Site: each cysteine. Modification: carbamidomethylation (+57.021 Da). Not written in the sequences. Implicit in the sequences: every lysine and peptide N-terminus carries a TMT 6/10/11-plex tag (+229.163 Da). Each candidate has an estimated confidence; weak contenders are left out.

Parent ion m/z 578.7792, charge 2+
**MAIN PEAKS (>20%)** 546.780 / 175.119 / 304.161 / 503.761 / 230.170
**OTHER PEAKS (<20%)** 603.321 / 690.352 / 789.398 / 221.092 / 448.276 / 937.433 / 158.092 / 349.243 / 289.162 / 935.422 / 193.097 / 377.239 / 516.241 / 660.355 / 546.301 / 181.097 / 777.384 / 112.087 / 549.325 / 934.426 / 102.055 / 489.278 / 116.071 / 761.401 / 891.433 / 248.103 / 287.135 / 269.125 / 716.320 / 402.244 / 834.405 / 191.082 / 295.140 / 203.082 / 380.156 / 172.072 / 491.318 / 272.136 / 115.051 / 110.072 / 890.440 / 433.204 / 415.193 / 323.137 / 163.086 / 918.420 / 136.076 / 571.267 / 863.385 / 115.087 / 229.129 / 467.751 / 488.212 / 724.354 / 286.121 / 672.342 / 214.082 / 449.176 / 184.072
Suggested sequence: FAEM(+15.99)EER
Confidence: 0.98
Other candidates: -
Mods: oxidation on M4
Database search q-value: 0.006
Protein match: Chromodomain-helicase-DNA-binding protein 4 (Chd4, Q6PDQ2)
Residues: 598-604
Protein's organism: Mus musculus
Precursor neutral mass: 1155.544 Da
Residues the ladder does not order: E3-M4
Interpreted peaks:
102.055 → imm(E)
112.087 → imm(R-17)
158.092 → y1-17
175.119 → y1
230.170 → cleaved tag
287.135 → y2-17
304.161 → y2
349.243 → a1
377.239 → b1
415.193 → y3-18
433.204 → y3
448.276 → b2
516.241 → y4-64
546.780 → precursor-64^2
549.325 → a3
660.355 → b4-64
716.320 → y6-64
724.354 → b4
789.398 → b5-64

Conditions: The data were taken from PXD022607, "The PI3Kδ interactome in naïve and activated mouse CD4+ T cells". Taxonomy: Mus musculus. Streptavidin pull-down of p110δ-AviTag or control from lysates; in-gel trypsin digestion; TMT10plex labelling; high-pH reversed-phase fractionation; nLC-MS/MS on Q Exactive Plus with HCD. Enzyme: trypsin. The mass spectrometer used was Q Exactive Plus, with HCD as the fragmentation method.